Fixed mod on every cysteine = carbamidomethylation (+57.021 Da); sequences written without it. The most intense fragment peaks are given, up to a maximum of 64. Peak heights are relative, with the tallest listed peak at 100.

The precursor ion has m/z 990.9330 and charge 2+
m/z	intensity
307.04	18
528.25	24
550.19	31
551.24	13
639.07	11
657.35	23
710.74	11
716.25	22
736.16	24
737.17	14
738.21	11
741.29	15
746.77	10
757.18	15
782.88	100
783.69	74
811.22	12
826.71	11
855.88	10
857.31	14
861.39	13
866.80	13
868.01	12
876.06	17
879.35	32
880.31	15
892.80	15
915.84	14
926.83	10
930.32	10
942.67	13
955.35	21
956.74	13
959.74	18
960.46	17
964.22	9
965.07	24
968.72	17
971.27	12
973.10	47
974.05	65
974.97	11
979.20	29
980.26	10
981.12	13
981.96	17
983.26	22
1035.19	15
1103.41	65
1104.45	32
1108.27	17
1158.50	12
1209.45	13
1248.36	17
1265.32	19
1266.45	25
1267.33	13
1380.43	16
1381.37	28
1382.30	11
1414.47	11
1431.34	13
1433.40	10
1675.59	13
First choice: MVQELDGTQNEWGWCK
P(correct): 0.70
Also possible: something unlisted, probability 0.30
Assigned peaks: y4 at 550.19, y7 at 979.20, y5 at 736.16, b6 at 716.25, y10 at 1265.32, y2 at 307.04, p-H2O 2+ at 981.96, y14 2+ at 876.06, y10-NH3 at 1248.36, y11 at 1380.43, y5 isotope at 737.17, b8-NH3 at 857.31, y4 isotope at 551.24, b12 at 1431.34, b12-NH3 at 1414.47, y7 isotope at 980.26

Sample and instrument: Protease for the digest: trypsin. The spectra were recorded with CID fragmentation. The fragment scans are low resolution (about ±0.5 m/z).